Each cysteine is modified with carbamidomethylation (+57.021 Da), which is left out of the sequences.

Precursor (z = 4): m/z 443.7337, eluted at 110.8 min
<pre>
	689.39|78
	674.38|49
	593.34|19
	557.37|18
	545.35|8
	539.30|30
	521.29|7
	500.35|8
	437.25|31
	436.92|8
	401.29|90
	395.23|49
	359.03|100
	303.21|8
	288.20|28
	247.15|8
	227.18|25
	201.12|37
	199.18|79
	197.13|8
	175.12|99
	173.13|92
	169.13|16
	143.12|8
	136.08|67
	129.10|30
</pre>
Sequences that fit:
1. LLDEGRAGENCGVLLR: strong
Modifications: only the fixed ones | Chemical formula: C73H126N24O25S | Calculated monoisotopic mass: 1770.9047 Da | Precursor error: +0.6 ppm | Intensity explained: 35% | Cleavages seen: 6 of 15 | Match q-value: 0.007 | Precursor neutral mass: 1770.906 Da | Order taken from the database: D3-C11
Annotated peaks: 175.12 y1 | 288.20 y2 | 401.29 y3 | 500.35 y4 | 557.37 y5 | 227.18 b2 | 199.18 a2

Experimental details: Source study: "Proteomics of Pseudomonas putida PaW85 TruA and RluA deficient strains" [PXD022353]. organism=Pseudomonas putida KT2440. Sample details: strain: PaW85 (KT2440 isogenic); material: whole cells; genotype: rluA deletion; medium: M9 glucose + casamino acids; time: mid-log phase. Digested with trypsin. The measurements were made on LTQ Orbitrap XL.